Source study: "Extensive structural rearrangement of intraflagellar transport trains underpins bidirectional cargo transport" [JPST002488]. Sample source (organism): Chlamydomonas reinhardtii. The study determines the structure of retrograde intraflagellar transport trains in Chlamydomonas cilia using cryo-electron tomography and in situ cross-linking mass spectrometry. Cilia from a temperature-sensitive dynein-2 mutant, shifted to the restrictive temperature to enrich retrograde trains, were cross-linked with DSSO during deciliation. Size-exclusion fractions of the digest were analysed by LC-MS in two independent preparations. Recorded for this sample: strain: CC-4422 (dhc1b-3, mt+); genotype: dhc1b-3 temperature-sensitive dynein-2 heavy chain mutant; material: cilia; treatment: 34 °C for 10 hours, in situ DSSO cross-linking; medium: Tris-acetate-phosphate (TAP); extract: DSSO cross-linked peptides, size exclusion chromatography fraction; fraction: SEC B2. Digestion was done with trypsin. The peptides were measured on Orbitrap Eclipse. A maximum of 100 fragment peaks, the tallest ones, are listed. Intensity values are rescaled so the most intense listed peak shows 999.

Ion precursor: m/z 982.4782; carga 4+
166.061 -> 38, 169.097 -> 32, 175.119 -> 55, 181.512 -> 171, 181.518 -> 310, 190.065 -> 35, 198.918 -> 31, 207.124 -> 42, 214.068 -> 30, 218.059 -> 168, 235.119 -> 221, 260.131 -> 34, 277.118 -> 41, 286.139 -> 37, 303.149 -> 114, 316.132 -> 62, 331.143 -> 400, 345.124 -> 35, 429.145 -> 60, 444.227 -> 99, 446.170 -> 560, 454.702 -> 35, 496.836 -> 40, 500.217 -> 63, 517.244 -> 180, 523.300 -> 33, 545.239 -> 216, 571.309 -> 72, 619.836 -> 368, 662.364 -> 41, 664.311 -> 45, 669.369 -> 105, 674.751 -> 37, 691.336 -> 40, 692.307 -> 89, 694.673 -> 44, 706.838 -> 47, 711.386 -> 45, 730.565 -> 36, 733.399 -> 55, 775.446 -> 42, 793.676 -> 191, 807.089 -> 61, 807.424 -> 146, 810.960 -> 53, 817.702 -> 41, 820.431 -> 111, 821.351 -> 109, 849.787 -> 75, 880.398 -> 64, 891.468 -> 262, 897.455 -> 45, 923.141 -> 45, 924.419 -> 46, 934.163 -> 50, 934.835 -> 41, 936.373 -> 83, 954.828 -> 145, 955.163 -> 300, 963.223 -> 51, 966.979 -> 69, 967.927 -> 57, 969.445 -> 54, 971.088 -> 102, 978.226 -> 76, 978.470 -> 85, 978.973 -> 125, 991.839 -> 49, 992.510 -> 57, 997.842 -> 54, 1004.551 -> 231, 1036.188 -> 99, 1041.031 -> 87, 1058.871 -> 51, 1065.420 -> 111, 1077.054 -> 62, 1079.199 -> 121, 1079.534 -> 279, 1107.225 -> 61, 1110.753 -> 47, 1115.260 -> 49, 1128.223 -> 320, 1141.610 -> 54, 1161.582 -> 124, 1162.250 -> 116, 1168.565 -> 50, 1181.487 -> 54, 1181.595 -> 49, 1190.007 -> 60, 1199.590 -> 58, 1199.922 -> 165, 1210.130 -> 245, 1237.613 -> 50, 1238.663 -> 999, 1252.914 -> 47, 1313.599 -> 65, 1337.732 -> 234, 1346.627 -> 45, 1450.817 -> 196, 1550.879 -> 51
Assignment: C[Carbamidomethyl]GLDVFEDEPAM[Oxidation]KPGLADC[Carbamidomethyl]ANAVIVPHIASASLWTR, 0.99
Theoretical neutral mass: 3925.8801 Da
Identified fragments: 175.119 y1, 662.364 y5, 733.399 y6, 820.431 y7, 891.468 y8, 1004.551 y9, 1141.610 y10, 571.309 y10++, 1238.663 y11, 619.836 y11++, 1337.732 y12, 669.369 y12++, 1450.817 y13, 775.446 y14++, 810.960 y15++, 1041.031 y19++, 1210.130 y23++, 807.089 y23+++, 849.787 y24+++, 954.828 y27+++, 997.842 y28+++, 1036.188 y29+++, 1079.199 y30+++, 1128.223 y31+++, 1199.590 y33+++, 218.059 b2, 331.143 b3, 446.170 b4, 545.239 b5, 692.307 b6, 821.351 b7, 936.373 b8, 1065.420 b9, 190.065 a2, 303.149 a3, 517.244 a5, 664.311 a6, 978.226 precursor-NH3++++, 169.097 int. PA, 207.124 int. PH-CO, 235.119 int. PH, 277.118 int. FE, 286.139 int. GLD, 316.132 int. PAM[Oxidation], 444.227 int. PAM[Oxidation]K, 807.424 y23+++ iso1, 955.163 y27+++ iso1, 978.470 precursor-NH3++++ iso1, 1079.534 y30+++ iso1, 1199.922 y33+++ iso1